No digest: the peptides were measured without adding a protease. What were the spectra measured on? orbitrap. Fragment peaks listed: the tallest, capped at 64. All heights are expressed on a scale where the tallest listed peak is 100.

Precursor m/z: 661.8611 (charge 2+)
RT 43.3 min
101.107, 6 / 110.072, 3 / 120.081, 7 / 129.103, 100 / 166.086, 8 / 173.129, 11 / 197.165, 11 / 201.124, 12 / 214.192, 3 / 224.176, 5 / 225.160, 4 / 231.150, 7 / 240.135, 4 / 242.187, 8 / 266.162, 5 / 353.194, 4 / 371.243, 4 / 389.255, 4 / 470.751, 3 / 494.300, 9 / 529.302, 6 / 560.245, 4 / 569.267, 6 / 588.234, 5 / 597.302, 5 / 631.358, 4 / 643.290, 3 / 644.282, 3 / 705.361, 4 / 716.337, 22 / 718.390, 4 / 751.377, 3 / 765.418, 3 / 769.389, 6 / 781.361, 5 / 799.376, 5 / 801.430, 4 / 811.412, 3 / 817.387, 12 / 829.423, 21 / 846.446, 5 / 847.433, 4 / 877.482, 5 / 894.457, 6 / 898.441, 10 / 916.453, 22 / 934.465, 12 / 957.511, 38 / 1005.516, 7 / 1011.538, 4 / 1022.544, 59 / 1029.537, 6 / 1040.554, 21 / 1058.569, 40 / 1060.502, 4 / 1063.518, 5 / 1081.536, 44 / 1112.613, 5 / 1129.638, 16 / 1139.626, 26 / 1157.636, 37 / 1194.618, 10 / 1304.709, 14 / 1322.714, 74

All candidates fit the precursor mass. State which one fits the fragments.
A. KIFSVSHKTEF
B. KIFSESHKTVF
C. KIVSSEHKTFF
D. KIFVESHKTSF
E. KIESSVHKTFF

B
Matched b and y fragment ions: 8 for A, 14 for B, 5 for C, 7 for D and 5 for E.

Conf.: secure, 99%
Marked peaks:
166.086 → y1 +F
494.300 → y4 +KTV
631.358 → y5 +H
718.390 → y6 +S
847.433 → y7 +E
934.465 → y8 +S
1081.536 → y9 +F
1194.618 → y10 +I
242.187 → b2 +KI
389.255 → b3 +F
829.423 → b7
957.511 → b8 +K
1058.569 → b9 +T
1157.636 → b10 +V
916.453 → y8-H2O
1063.518 → y9-H2O
224.176 → b2-H2O
225.160 → b2-NH3
371.243 → b3-H2O
811.412 → b7-H2O
470.751 → b8-NH3 2+
1040.554 → b9-H2O
1139.626 → b10-H2O
101.107 → a1
214.192 → a2
801.430 → a7
1129.638 → a10
1322.714 → p
173.129 → internal TV-CO
201.124 → internal TV
266.162 → internal HK
353.194 → internal SHK
110.072 → Imm-H
120.081 → Imm-F